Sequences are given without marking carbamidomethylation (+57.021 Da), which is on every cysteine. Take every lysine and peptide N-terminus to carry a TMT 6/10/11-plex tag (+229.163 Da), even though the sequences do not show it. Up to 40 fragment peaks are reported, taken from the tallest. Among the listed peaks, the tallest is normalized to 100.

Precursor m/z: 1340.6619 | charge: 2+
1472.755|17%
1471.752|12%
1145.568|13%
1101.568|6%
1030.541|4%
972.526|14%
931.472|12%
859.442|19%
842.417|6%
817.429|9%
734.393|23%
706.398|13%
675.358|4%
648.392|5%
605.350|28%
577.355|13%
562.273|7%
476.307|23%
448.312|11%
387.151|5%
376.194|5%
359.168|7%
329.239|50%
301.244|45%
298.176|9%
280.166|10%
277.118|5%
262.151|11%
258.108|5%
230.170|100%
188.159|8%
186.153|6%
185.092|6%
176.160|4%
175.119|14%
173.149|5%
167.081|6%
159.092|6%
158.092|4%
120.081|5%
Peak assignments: 175.119 -> y1, 262.151 -> y2, 376.194 -> y3, 562.273 -> y4, 675.358 -> y5, 859.442 -> y7, 972.526 -> y8, 1101.568 -> y9, 1471.752 -> y12, 329.239 -> b1, 476.307 -> b2, 605.350 -> b3, 734.393 -> b4, 158.092 -> y1-NH3, 359.168 -> y3-NH3, 842.417 -> y7-NH3, 817.429 -> b5-CH4SO, 931.472 -> b6-CH4SO, 1030.541 -> b7-CH4SO, 1145.568 -> b8-CH4SO, 301.244 -> a1, 448.312 -> a2, 577.355 -> a3, 706.398 -> a4, 167.081 -> PS-H2O internal, 185.092 -> PS internal, 258.108 -> QE internal, 277.118 -> FE internal, 280.166 -> LPS-H2O internal, 298.176 -> LPS internal, 387.151 -> QEE internal, 120.081 -> F immonium, 159.092 -> W immonium, 230.170 -> intact tag, 1472.755 -> y12 13C
Proposed peptides:
- VFEEM(+15.99)NVDLQEELPSLWNSR (confidence 99%)
Formula: C115[13C]4H183N28[15N]O39S | Monoisotopic mass: 2679.3053 Da | Precursor mass error: +1.5 ppm | Share of listed intensity explained: 95% | Cleavages seen: 13 of 19 | Protein: Myc box-dependent-interacting protein 1 (Bin1, O08539) | Organism: Mus musculus | Precursor neutral mass: 2679.309 Da

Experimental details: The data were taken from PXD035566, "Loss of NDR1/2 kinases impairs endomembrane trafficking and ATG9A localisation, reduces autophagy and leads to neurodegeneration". This sample is of Mus musculus origin. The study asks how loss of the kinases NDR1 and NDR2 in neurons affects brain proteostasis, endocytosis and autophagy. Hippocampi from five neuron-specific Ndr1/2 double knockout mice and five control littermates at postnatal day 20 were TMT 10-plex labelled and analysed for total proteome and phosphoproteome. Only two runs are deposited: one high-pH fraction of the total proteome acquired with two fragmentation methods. The sample: strain: C57BL/6J background; material: hippocampus; time: postnatal day 20; extract: total proteome (phospho-enrichment flow-through), high-pH reversed-phase fraction; tmt mix: 5 control and 5 Ndr1/2 double knockout hippocampi; fraction: high-pH fraction 4. The peptides result from digestion with trypsin. Fragment spectra were generated by HCD and measured on Orbitrap Eclipse.